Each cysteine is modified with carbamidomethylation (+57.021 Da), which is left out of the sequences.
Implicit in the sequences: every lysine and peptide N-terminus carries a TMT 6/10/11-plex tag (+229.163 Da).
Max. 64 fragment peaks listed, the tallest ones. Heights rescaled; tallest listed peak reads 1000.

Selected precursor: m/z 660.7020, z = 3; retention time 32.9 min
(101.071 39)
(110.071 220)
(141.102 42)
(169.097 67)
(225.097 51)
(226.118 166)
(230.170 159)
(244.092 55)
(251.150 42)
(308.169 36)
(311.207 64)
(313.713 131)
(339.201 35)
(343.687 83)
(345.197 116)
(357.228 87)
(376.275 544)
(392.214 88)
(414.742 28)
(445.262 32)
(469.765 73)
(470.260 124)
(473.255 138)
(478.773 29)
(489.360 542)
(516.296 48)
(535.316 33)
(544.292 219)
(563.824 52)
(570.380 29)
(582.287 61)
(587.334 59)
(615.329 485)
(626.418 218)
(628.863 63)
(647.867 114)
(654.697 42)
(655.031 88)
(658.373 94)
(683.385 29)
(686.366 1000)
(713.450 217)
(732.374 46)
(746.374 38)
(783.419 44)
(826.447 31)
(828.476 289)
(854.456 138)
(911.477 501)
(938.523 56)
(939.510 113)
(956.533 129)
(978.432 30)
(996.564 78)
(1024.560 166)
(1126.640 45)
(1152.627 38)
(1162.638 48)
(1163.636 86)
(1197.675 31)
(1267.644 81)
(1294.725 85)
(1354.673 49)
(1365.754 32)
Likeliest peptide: DQAAAPAGIQDSHLK, 99%
Monoisotopic mass: 1979.0842 Da
Error: -0.0 ppm
Bonds covered: 14 of 14
Taxon: Felis catus
Measured neutral mass: 1979.084 Da
Residues the ladder does not order: none
Peak identities:
(101.071 39) "imm Q"
(110.071 220) "imm H"
(141.102 42) "int AP-28"
(169.097 67) "int AP"
(225.097 51) "int SH"
(226.118 166) "int PAG"
(230.170 159) "intact tag"
(244.092 55) "int QD"
(251.150 42) "int HL"
(308.169 36) "?"
(311.207 64) "?"
(313.713 131) "y3(2+)"
(339.201 35) "int PAGI"
(343.687 83) "?"
(345.197 116) "b1"
(357.228 87) "y4(2+)"
(376.275 544) "y1"
(392.214 88) "?"
(414.742 28) "y5(2+)"
(445.262 32) "a2"
(469.765 73) "y6-18(2+)"
(470.260 124) "y6-17(2+)"
(473.255 138) "b2"
(478.773 29) "y6(2+)"
(489.360 542) "y2"
(516.296 48) "a3"
(535.316 33) "y7(2+)"
(544.292 219) "b3"
(563.824 52) "y8(2+)"
(570.380 29) "?"
(582.287 61) "int PAGIQD"
(587.334 59) "a4"
(615.329 485) "b4"
(626.418 218) "y3"
(628.863 63) "?"
(647.867 114) "y10(2+)"
(654.697 42) "precursor-18(3+)"
(655.031 88) "precursor-17(3+)"
(658.373 94) "a5"
(683.385 29) "y11(2+)"
(686.366 1000) "b5"
(713.450 217) "y4"
(732.374 46) "?"
(746.374 38) "b13(2+)"
(783.419 44) "b6"
(826.447 31) "?"
(828.476 289) "y5"
(854.456 138) "b7"
(911.477 501) "b8"
(938.523 56) "y6-18"
(939.510 113) "y6-17"
(956.533 129) "y6"
(978.432 30) "?"
(996.564 78) "a9"
(1024.560 166) "b9"
(1126.640 45) "y8"
(1152.627 38) "b10"
(1162.638 48) "?"
(1163.636 86) "?"
(1197.675 31) "y9"
(1267.644 81) "b11"
(1294.725 85) "y10"
(1354.673 49) "b12"
(1365.754 32) "y11"

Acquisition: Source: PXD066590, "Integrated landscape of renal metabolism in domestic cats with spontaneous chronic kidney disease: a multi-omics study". The sample originates from Felis catus. The study profiles metabolic reprogramming in the kidneys of domestic cats with spontaneous chronic kidney disease, comparing healthy controls, early-stage (IRIS 1/2) and late-stage (IRIS 3/4) CKD. Renal cortex and medulla proteomes were measured with TMT 6-plex multiplexing, with pooled reference channels in every set, alongside serum metabolomics and tissue RNA-seq. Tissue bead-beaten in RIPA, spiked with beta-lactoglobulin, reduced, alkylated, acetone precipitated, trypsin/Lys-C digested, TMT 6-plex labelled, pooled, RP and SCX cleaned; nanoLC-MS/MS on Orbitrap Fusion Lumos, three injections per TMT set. Conditions of this sample: material: kidney medulla. enzyme=trypsin. The peptides were measured on Orbitrap Fusion Lumos.